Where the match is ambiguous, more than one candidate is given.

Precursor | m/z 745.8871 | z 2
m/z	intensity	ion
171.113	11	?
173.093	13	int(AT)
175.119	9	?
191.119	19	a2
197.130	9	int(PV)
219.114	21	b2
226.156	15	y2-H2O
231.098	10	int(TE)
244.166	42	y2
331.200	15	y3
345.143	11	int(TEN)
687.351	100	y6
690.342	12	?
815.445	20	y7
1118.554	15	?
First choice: FATENLKPVC(cam)SPK, good
Mods: carbamidomethylation on C10 | Calculated mass: 1489.7599 Da | Error: -0.2 ppm | Explained intensity: 85% | Backbone bonds with an ion: 5 of 12 | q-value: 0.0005 | Neutral mass: 1489.760 Da | Residues whose order the peaks leave open: F1-A2, T3-L6, P8-C10, P12-K13

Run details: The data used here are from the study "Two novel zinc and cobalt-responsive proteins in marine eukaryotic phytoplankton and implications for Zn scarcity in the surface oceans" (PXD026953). The study asks how marine diatoms respond at the proteome level to scarce zinc and cobalt, and identifies two Zn/Co responsive proteins (ZCRP-A and ZCRP-B). In this dataset, Thalassiosira pseudonana cultures grown with added zinc (no cobalt) or with a range of added cobalt (no zinc) were analysed by label-free global proteomics. Experimental condition: organism: Thalassiosira pseudonana; strain: CCMP1335; material: whole cells; treatment: cobalt added (no zinc); time: log phase; medium: EDTA-buffered trace metal seawater medium. Cleaved with trypsin. The mass spectrometer was Q Exactive.